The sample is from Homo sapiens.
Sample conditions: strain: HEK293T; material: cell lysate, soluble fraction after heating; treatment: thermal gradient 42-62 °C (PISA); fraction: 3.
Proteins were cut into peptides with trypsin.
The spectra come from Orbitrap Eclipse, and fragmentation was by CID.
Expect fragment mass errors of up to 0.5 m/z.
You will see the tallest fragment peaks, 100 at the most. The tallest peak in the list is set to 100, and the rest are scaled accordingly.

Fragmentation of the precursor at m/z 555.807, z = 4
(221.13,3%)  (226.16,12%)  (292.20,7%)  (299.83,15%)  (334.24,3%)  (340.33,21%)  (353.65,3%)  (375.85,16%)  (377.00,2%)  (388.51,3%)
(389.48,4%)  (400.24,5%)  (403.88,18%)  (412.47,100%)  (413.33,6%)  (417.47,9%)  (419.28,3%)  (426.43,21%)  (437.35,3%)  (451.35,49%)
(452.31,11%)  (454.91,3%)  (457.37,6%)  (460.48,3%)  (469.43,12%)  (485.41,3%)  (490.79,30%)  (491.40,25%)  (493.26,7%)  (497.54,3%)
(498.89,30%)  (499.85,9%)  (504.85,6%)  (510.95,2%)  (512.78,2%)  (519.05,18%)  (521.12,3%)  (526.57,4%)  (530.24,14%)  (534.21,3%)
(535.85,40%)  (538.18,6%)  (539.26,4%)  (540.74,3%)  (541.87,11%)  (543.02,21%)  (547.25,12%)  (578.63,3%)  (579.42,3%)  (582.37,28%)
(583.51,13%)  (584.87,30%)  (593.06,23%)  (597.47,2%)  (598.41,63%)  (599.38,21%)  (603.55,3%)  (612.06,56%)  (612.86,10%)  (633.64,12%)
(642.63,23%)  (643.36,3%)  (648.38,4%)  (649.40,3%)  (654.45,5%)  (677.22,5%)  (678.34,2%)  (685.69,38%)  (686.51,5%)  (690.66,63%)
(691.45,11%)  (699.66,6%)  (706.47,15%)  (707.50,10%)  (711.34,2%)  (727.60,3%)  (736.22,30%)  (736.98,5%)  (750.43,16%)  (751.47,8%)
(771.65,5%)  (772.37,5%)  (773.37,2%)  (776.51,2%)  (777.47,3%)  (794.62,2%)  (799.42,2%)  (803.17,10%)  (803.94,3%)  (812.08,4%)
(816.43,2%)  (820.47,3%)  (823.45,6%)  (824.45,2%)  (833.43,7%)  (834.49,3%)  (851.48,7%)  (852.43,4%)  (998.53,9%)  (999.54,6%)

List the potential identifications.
{"(+304.21)-NYPATFWVNPQFK(+304.21)": 0.99}

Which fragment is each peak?
226.16 y1^2+; 299.83 y2^2+; 412.47 y4^2+; 419.28 b1; 451.35 y1; 452.31 y1 13C; 469.43 y5^2+; 490.79 b6-H2O^2+; 519.05 y6^2+; 582.37 b2; 583.51 b2 13C; 593.06 b7^2+; 598.41 y2; 599.38 y2 13C; 612.06 y7^2+; 633.64 b8-H2O^2+; 642.63 b8^2+; 685.69 y8^2+; 690.66 b9-H2O^2+; 736.22 y9^2+; 750.43 b4; 751.47 b4 13C; 803.17 b11-H2O^2+; 851.48 b5; 852.43 b5 13C; 998.53 b6; 999.54 b6 13C

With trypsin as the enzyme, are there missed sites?
No missed cleavages.

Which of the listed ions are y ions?
y1, y2, y4, y5, y6, y7, y8 and y9.

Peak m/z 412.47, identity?
The ion at m/z 412.47 is y4^2+, corresponding to the last 4 residues (PQFK), charge 2+.